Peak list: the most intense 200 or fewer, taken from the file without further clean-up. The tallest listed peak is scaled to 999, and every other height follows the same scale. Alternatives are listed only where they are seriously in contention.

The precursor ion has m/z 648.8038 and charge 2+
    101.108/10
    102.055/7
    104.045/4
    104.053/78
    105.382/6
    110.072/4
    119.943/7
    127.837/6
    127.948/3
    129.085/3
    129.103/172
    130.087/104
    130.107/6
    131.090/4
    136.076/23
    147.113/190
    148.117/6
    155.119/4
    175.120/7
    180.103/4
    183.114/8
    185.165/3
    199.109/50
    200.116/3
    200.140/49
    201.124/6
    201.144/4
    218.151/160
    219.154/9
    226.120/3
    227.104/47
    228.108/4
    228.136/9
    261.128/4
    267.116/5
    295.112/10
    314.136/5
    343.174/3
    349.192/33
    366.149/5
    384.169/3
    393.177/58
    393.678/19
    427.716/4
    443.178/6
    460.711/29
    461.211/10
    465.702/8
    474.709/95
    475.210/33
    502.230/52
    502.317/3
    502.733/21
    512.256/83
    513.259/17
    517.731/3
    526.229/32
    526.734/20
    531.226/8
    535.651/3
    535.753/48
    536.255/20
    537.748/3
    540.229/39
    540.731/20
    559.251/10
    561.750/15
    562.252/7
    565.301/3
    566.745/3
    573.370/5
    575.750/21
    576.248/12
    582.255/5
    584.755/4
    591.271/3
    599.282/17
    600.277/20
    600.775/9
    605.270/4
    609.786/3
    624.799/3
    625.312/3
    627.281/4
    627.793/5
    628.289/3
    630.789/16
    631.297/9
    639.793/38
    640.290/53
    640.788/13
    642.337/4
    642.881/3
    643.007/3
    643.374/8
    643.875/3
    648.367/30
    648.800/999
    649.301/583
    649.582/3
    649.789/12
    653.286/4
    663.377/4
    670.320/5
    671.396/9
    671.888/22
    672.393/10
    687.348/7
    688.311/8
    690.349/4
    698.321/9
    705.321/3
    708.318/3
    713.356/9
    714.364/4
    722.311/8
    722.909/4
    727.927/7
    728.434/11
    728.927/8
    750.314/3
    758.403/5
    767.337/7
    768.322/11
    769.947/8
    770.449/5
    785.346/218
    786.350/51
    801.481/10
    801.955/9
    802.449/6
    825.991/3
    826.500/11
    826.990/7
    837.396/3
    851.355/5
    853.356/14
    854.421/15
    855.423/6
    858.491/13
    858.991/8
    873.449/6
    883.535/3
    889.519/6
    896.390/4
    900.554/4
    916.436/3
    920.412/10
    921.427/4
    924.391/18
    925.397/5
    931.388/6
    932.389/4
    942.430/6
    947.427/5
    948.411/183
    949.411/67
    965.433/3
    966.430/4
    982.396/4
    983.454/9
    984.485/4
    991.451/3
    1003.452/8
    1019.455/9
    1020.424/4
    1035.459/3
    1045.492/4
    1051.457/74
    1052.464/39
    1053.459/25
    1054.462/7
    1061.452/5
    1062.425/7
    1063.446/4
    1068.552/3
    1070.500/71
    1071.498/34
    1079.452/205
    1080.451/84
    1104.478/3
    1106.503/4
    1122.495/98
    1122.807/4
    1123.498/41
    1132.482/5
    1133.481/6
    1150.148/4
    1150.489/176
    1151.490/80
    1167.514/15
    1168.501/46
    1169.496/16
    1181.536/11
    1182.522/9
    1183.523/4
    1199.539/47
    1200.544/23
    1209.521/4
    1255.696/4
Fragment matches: {"101.108": "immonium K", "102.055": "immonium E", "104.053": "immonium M", "129.103": "y1-H2O", "130.087": "y1-NH3", "130.107": "y1-H2O+i", "131.090": "y1-NH3+i", "136.076": "immonium Y", "147.113": "y1", "148.117": "y1+i", "199.109": "a2", "200.140": "y2-H2O", "201.124": "y2-NH3", "201.144": "y2-H2O+i", "218.151": "y2", "219.154": "y2+i", "227.104": "b2", "228.108": "b2+i", "267.116": "int. YM-CO", "295.112": "int. YM", "314.136": "b3", "343.174": "int. RAD", "349.192": "y3", "366.149": "int. YMA", "384.169": "b7-H2O^2", "393.177": "b7^2", "393.678": "b7^2+i", "427.716": "y7^2", "443.178": "b4", "465.702": "b8-H2O^2", "474.709": "b8^2", "475.210": "b8^2+i", "502.230": "int. ESER", "512.256": "y4", "513.259": "y4+i", "531.226": "b9-H2O^2", "535.753": "y9^2", "536.255": "y9^2+i", "540.229": "b9^2", "540.731": "b9^2+i", "566.745": "b10-H2O^2", "575.750": "b10^2", "576.248": "b10^2+i", "582.255": "b5-NH3", "591.271": "y10-H2O^2", "599.282": "b5", "600.277": "y10^2", "600.775": "y10^2+i", "627.281": "y5", "628.289": "y5+i", "639.793": "precursor-H2O^2", "640.290": "precursor-NH3^2", "640.788": "precursor-NH3^2+i", "648.800": "precursor^2", "649.301": "precursor^2+i", "653.286": "b6-NH3", "670.320": "b6", "698.321": "y6", "767.337": "b7-H2O", "768.322": "b7-NH3", "785.346": "b7", "786.350": "b7+i", "837.396": "y7-NH3", "854.421": "y7", "855.423": "y7+i", "920.412": "a8", "931.388": "b8-NH3", "932.389": "b8-NH3+i", "948.411": "b8", "949.411": "b8+i", "1051.457": "a9", "1052.464": "a9+i", "1053.459": "a9+2i", "1054.462": "a9+3i", "1062.425": "b9-NH3", "1070.500": "y9", "1071.498": "y9+i", "1079.452": "b9", "1080.451": "b9+i", "1122.495": "a10", "1123.498": "a10+i", "1132.482": "b10-H2O", "1133.481": "b10-H2O+i", "1150.489": "b10", "1151.490": "b10+i", "1181.536": "y10-H2O", "1182.522": "y10-NH3", "1183.523": "y10-NH3+i", "1199.539": "y10", "1200.544": "y10+i"}
Interpretation: PESERADYMAK - 99%
Elemental formula: C54H85N15O20S
Monoisotopic mass: 1295.5816 Da
Error: +8.8 ppm
Cleavages seen: 10 of 10
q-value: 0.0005
Source protein: Sulfate adenylyltransferase (sat, A0A8S0WL52)

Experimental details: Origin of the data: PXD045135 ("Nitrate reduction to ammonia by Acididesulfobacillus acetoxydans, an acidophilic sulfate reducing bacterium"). Organism: Acididesulfobacillus acetoxydans. Sample conditions: strain: DSM 29876; material: cells; medium: anoxic basal medium with glycerol and yeast extract; time: mid-exponential phase; treatment: sulfate as electron acceptor (20 mM sulfate). The proteins underwent trypsin digestion. Note that the data were acquired on Orbitrap Exploris 480 with HCD fragmentation.